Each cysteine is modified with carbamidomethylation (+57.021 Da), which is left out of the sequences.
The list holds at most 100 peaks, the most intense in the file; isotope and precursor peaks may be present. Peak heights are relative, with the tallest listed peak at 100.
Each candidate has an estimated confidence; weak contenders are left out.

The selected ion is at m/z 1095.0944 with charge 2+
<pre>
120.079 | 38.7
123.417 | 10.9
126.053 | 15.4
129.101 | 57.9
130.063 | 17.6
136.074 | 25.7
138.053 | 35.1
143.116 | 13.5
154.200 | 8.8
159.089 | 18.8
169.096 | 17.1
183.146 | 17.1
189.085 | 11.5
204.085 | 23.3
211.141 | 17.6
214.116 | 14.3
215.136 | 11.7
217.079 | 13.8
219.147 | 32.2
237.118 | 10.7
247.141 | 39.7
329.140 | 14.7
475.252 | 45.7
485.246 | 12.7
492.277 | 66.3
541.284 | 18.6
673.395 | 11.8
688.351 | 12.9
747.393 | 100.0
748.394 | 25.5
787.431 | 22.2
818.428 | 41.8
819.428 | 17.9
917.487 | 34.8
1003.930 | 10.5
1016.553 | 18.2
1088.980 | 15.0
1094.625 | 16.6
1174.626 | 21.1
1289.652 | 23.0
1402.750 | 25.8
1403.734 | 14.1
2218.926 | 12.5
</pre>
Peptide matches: {"FVLDVNVIDGTVVAPSAPFTK": 0.90}
Modified residues: none
Backbone bonds with an ion: 11 of 20
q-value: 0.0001
Measured neutral mass: 2188.174 Da
Annotation:
492.277 y4
747.393 y7
818.428 y8
917.487 y9
1016.553 y10
1174.626 y12
1289.652 y13
1402.750 y14
247.141 b2
475.252 b4
688.351 b6
787.431 b7
129.101 y1-H2O
219.147 a2
169.096 int(AP)
214.116 int(VN)
329.140 int(DVN)
120.079 imm(F)
748.394 y7 13C
819.428 y8 13C

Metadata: Biological source: Arabidopsis thaliana. Enzyme: trypsin. Run on Orbitrap Exploris 480, fragmented with HCD.